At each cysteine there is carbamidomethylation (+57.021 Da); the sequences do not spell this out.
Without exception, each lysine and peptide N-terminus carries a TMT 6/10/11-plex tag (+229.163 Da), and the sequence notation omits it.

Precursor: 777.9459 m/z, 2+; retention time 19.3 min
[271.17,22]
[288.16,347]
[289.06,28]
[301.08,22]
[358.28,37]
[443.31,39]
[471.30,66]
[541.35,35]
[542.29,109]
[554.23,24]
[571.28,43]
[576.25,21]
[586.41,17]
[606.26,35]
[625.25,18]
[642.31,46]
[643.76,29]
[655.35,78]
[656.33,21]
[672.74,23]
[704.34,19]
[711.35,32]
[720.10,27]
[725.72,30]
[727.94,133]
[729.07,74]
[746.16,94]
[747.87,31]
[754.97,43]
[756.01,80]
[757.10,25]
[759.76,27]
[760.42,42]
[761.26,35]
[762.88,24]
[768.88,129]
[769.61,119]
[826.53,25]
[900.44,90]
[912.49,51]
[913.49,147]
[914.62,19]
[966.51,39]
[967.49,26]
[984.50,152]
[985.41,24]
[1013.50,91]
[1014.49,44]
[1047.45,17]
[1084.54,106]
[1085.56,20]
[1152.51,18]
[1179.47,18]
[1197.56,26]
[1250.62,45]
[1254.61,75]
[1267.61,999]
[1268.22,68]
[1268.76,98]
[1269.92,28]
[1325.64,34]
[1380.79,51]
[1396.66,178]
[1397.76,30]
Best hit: AGIAINGSAPADIR
Reliability: near certain
Precursor mass error: +2.8 ppm | Explained intensity: 66% | Cleavages seen: 10 of 13 | Source protein: Cyclopropane-fatty-acyl-phospholipid synthase (cfa, P0A9H7) | Residues: 27-40 | Observed mass: 1553.877 Da
Peaks accounted for: {"y2": 288.16, "y5": 571.28, "y6": 642.31, "y9": 900.44, "y10": 1013.50, "y11": 1084.54, "y12": 1197.56, "y13": 1254.61, "b1": 301.08, "b2": 358.28, "b3": 471.30, "b4": 542.29, "b5": 655.35, "b7": 826.53, "b8": 913.49, "b9": 984.50, "b12": 1267.61, "b13": 1380.79, "y2-17": 271.17, "y5-17": 554.23, "y6-17": 625.25, "y7-18": 711.35, "b9-18": 966.51, "b12-17": 1250.62, "a3": 443.31, "precursor-18^2+": 768.88, "b5 iso1": 656.33, "b8 iso1": 914.62, "b9 iso1": 985.41, "y10 iso1": 1014.49, "y11 iso1": 1085.56}

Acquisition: Biological source: Escherichia coli. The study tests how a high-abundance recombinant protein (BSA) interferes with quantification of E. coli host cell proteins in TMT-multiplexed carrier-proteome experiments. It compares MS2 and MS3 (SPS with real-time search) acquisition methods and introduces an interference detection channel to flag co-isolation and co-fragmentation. Experimental condition: strain: DH5-alpha; material: cell lysate digest; medium: LB broth. Proteins were subjected to digestion with trypsin. Fragmentation by CID; spectra measured on Orbitrap Fusion. Fragment tolerance: 0.5 m/z.